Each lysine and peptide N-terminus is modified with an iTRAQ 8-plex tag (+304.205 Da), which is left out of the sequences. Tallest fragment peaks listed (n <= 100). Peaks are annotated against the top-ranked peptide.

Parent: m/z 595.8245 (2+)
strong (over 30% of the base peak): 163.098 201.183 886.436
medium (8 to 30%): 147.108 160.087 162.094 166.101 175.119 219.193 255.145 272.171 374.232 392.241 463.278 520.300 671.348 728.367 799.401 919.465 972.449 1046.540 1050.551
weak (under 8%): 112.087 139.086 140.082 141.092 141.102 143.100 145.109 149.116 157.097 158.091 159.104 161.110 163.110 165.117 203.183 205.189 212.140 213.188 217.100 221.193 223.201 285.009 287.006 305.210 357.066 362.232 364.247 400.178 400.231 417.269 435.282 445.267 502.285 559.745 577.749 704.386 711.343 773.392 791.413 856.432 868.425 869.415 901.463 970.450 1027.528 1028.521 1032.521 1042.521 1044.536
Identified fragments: y1+ 175.12 | y2+ 272.17 | y3+ 400.23 | y6+ 671.35 | y7+ 728.37 | y8+ 799.40 | b1+ 392.24 | b2+ 463.28 | b3+ 520.30 | b5+ 704.39 | b6+ 791.41 | b7+ 919.47 | y1-NH3+ 158.09 | y2-NH3+ 255.15 | y7-NH3+ 711.34 | b2-H2O+ 445.27 | b3-H2O+ 502.29 | b7-H2O+ 901.46 | a1+ 364.25 | a2+ 435.28 | PSSQ internal 400.18 | Imm-R-NH3 112.09 | whole tag 305.21
Leading candidate: SAGPSSQPR
Reliability: 0.99
Mods: only the fixed ones
Chemical formula: C42[13C]7H83N16[15N]O17
Calculated mass: 1189.6358 Da
Matched intensity: 30%
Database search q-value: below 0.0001
Protein match: NSFL1 cofactor p47 (A0A3Q1GJU4)
Protein's organism: Acanthochromis polyacanthus
Measured neutral mass: 1189.634 Da
Order taken from the database: P4-S5

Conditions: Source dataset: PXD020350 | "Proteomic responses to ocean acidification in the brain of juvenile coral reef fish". organism=Acanthochromis polyacanthus. Conditions of this sample: material: whole brain; time: juvenile, 5 weeks old; extract: protein, tryptic peptides, SCX fractionated; mixed channels: control and elevated CO2 (short-term, long-term, inter-generational) for sensitive and tolerant parental phenotypes. The sample was digested using trypsin. Note that the instrument was Q Exactive HF.